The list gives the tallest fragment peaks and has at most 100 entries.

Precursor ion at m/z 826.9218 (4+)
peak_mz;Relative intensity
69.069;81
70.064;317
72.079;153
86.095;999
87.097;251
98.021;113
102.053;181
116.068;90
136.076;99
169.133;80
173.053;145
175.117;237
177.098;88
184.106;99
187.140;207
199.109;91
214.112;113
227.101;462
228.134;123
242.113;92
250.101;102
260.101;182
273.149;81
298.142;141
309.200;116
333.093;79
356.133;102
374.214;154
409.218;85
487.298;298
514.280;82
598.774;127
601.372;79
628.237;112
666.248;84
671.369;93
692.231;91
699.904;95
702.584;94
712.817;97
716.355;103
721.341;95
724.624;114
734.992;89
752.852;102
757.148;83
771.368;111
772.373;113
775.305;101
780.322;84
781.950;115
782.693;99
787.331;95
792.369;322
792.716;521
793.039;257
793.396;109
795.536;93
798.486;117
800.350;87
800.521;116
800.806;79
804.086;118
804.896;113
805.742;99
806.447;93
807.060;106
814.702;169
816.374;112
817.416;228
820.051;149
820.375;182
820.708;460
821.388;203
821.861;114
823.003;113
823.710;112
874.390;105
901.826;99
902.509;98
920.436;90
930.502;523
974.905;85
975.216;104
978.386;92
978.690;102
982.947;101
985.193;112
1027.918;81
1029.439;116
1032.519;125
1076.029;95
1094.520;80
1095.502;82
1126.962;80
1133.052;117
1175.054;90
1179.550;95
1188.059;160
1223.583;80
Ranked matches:
1) IRDFLDGLPEALEEYHDM[+15.9949]ITSNEILQAR (prob. 0.90)
Molecular formula: C144H226N38O49S
Calculated monoisotopic mass: 3303.6082 Da
Error: +15.1 ppm
Bond coverage: 10 of 27
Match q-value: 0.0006
Source protein: NADH dehydrogenase, subunit CD (Ubiquinone) (nuoCD, I3R386)
Protein positions: 357-384
Protein's organism: Haloferax mediterranei
Observed mass: 3303.658 Da
Residues the ladder does not order: I1-G7, E10-L12, E13-Y15, H16-T20, N22-I24, Q26-A27
Marked peaks:
imm P	70.064
imm L/I	86.095
imm E	102.053
imm Y	136.076
y1	175.117
b3-H2O++	184.106
y3	374.214
b7++	409.218
y4	487.298
b9++	514.280
y13++	772.373
b20+++	792.369
b7	817.416
b21+++	821.388
a8	902.509
b8	930.502
y16++	982.947
b20-NH3++	1179.550
b20++	1188.059

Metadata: The sample was taken from Haloferax mediterranei ATCC 33500. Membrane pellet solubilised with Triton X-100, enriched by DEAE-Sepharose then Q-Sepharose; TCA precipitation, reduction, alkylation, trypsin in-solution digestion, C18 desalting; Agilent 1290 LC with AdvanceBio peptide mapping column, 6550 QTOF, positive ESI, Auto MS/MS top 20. Conditions of this sample: strain: R-4 (ATCC 33500); material: membrane fraction (detergent micelles); genotype: wild type; treatment: anaerobic with 50 mM nitrate (denitrifying); time: 6 days anaerobic incubation; medium: 20% salt water with 0.5% yeast extract; extract: Triton X-100 solubilised membrane proteins; method: reversed-phase peptide LC, positive ESI QTOF, Auto MS/MS. Proteins were subjected to digestion with trypsin. Fragmented by CID.